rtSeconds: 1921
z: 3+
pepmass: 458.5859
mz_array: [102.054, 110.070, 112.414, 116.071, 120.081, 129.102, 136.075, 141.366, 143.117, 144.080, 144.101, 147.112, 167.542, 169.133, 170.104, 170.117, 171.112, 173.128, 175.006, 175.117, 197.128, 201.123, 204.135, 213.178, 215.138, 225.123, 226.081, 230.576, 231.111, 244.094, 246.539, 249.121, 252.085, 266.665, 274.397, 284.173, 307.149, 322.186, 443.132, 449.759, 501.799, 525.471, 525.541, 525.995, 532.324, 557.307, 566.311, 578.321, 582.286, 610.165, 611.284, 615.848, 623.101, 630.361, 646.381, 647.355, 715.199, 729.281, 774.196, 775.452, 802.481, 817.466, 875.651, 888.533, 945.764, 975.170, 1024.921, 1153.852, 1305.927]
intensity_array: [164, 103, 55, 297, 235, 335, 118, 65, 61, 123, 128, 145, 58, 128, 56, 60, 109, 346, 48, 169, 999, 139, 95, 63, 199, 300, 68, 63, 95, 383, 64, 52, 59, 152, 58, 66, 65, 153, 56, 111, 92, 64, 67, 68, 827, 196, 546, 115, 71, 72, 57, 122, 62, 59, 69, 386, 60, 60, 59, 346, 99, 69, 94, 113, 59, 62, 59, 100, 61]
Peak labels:
- 175.117: y1
- 322.186: y2
- 532.324: y4
- 266.665: y4++
- 647.355: y5
- 775.452: y6
- 888.533: y7
- 501.799: y8++
- 566.311: y9++
- 615.848: y10++
- 557.307: y9-H2O++
- 225.123: b2-H2O
- 582.286: b5-NH3
- 116.071: a1
- 215.138: a2
- 226.081: int EN-H2O
- 244.094: int EN
- 102.054: Imm-E
- 120.081: Imm-F
Proposed peptides:
1) [Acetyl]-TVENIKDPLFR (99%)
Cleavages seen: 9 of 10 | Protein match: Cytoplasmic dynein 1 heavy chain 1 (DYNC1H1, Q14204) | Position in protein: 4401-4411 | Neutral mass: 1372.736 Da | Residues whose order the peaks leave open: P8-L9

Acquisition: Organism of origin: Homo sapiens. Protease for the digest: trypsin. Ion dissociation was performed by HCD.